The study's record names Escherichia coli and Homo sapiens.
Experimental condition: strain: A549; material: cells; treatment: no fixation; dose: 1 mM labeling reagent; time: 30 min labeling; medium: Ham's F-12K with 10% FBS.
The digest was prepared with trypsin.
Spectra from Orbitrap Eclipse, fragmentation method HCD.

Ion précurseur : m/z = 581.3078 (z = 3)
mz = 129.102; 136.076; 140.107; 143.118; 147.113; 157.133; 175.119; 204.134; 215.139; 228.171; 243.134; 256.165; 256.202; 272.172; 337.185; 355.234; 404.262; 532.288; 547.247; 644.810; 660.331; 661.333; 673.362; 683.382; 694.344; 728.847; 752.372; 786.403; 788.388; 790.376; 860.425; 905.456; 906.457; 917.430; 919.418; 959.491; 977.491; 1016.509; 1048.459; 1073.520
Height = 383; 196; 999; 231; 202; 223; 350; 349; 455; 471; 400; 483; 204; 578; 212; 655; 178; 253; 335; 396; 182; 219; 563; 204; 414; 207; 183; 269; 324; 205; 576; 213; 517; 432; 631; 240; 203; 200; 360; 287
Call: VAK(+56.03)VSQGVEDGPDTKR (high)
Modifications: propionylation on K3; Monoisotopic mass: 1740.9006 Da; Explained intensity: 32%; Bond coverage: 10 of 15; Protein match: SUMO-activating enzyme subunit 1 (SAE1, Q9UBE0); Neutral mass: 1740.902 Da; Order not shown by the fragments: V1-A2, S5-Q6, G11-D13, T14-K15
Labelled peaks: 143.118 (a2) | 175.119 (y1) | 337.185 (y6^2) | 355.234 (b3) | 404.262 (y3) | 644.810 (y12^2) | 673.362 (y6) | 694.344 (y13^2) | 786.403 (y14^2) | 788.388 (y7) | 917.430 (y8) | 1016.509 (y9) | 1073.520 (y10)